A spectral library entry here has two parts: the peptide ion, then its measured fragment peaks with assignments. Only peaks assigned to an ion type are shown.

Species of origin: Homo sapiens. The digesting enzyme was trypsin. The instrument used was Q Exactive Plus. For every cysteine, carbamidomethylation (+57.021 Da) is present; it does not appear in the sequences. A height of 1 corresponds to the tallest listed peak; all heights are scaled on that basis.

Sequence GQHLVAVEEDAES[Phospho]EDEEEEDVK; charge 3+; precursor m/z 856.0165
130.09;0.291 "y1-NH3"
143.12;0.099 "int(VA-CO)"
147.11;0.480 "y1"
171.11;0.066 "int(VA)"
201.09;0.076 "int(AE)"
223.15;0.050 "int(HL-CO)"
227.07;0.198 "int(ED-H2O)"
228.17;0.054 "y2-H2O"
241.08;0.297 "int(EE-H2O)"
245.08;0.193 "int(ED)"
246.18;0.569 "y2"
251.15;0.099 "int(HL)"
259.09;0.274 "int(EE)"
305.14;0.116 "b3-H2O"
323.15;0.396 "b3"
356.11;0.422 "int(EED-H2O)"
361.21;0.256 "y3"
374.12;0.208 "int(EED)"
408.23;0.120 "a4"
436.23;0.567 "b4"
490.25;0.379 "y4"
535.30;0.832 "b5"
539.76;0.152 "b10^2"
606.34;0.794 "b6"
619.29;0.482 "y5"
705.40;1.000 "b7"
748.33;0.368 "y6"
834.45;0.439 "b8"
877.38;0.471 "y7"
992.40;0.695 "y8"
1149.55;0.280 "b11"
Match confidence: 0.99